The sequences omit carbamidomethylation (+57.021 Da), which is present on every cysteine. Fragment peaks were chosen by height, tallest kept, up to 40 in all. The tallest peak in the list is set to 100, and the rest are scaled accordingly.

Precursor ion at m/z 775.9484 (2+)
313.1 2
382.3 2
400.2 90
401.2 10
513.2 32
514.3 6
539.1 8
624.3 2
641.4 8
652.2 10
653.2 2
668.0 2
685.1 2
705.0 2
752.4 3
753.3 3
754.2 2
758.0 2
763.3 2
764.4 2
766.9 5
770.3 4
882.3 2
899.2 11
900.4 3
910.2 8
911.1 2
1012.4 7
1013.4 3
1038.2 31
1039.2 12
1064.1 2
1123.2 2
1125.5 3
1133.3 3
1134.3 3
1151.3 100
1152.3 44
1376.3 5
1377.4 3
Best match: AALGLLIEEQLPQR (confidence 99%)
Chemical formula: C69H119N19O21
Precursor mass error: -0.4 ppm
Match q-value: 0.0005
Order not shown by the fragments: A1-G4, P12-R14
Assigned peaks: {"b4": 313.1, "y3": 400.2, "y3 13C": 401.2, "y4": 513.2, "y4 13C": 514.3, "b6": 539.1, "y5": 641.4, "b7": 652.2, "b7 13C": 653.2, "b8-H2O": 763.3, "p-H2O²⁺": 766.9, "y6": 770.3, "y7": 899.2, "y7 13C": 900.4, "b9": 910.2, "b9 13C": 911.1, "y8": 1012.4, "y8 13C": 1013.4, "b10": 1038.2, "b10 13C": 1039.2, "y9": 1125.5, "b11-H2O": 1133.3, "b11": 1151.3, "b11 13C": 1152.3}

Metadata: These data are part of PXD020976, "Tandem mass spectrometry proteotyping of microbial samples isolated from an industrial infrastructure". Proteins were digested with trypsin. Recorded on LTQ Orbitrap. Fragment tolerance: 0.5 m/z.